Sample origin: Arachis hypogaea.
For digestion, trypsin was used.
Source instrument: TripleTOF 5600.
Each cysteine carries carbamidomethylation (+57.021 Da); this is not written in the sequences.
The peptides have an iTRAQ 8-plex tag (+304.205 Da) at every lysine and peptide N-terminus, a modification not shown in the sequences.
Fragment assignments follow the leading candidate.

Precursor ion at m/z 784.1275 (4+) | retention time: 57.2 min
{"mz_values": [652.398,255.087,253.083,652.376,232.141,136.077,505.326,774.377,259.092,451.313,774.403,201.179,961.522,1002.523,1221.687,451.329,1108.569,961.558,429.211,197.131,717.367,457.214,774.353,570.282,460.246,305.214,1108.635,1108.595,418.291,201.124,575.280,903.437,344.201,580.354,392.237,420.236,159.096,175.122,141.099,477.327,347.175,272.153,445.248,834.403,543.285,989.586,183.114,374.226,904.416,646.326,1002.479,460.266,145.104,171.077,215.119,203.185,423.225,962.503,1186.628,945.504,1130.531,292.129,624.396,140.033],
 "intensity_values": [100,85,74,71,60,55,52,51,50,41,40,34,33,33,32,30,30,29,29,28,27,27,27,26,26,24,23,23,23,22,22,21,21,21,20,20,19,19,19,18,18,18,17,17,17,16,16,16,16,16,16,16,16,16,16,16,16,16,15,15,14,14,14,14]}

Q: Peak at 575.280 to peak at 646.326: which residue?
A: The distance between the peaks is 71.046, which fits the residue mass of alanine (A), 71.037.

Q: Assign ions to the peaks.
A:
y1+: 175.122
y2+: 232.141
y3+: 347.175
y4+: 460.246
y5+: 575.280
y6+: 646.326
y7+: 717.367
y8+: 774.377
y9+: 903.437
y10+: 1002.479
y11+: 1130.531
b1+: 392.237
b2+: 505.326
b3+: 652.398
b6+: 961.522
b7+: 1108.595
b8+: 1221.687
y2-NH3+: 215.119
a2+: 477.327
a3+: 624.396
internal FPPD: 457.214
imm Y: 136.077
intact tag: 305.214

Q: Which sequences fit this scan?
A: SLFPPDFLFGVGTSAYQVEGAADIDGR (99%)